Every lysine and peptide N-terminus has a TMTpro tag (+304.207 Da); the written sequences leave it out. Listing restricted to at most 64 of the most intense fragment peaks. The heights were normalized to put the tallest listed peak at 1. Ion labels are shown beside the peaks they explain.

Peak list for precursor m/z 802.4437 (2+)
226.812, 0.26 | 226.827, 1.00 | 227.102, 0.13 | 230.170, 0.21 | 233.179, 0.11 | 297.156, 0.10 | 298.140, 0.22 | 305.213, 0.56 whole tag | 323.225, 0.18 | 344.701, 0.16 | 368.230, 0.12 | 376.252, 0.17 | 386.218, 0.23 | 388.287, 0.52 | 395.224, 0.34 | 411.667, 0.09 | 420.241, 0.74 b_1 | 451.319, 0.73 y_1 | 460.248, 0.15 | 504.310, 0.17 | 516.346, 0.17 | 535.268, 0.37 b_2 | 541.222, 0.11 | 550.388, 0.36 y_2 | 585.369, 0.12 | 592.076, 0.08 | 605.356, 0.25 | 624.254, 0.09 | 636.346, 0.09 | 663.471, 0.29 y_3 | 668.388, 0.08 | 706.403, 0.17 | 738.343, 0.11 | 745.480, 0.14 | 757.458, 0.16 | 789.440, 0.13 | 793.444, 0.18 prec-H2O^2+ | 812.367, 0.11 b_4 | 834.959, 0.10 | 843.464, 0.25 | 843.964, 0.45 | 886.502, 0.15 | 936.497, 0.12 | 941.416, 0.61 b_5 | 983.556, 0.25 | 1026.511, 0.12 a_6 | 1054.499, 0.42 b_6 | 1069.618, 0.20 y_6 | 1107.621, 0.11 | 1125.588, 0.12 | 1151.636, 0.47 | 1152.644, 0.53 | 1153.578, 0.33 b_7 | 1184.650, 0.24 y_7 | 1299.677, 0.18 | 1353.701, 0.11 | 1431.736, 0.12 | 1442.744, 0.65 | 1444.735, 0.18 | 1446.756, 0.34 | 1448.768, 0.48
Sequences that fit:
1. N[+0.9840]DYNEIVK [99%]
Elemental formula: C59[13C]14H116N12[15N]4O23
Share of listed intensity explained: 33%
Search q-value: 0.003
Source protein: D-alanine--D-alanine ligase (ddl, Q6MQ94)
Protein's organism: Bdellovibrio bacteriovorus
Precursor neutral mass: 1602.873 Da
Residues the ladder does not order: Y3-N4

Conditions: Cleaved with trypsin. Which instrument? Orbitrap Fusion Lumos.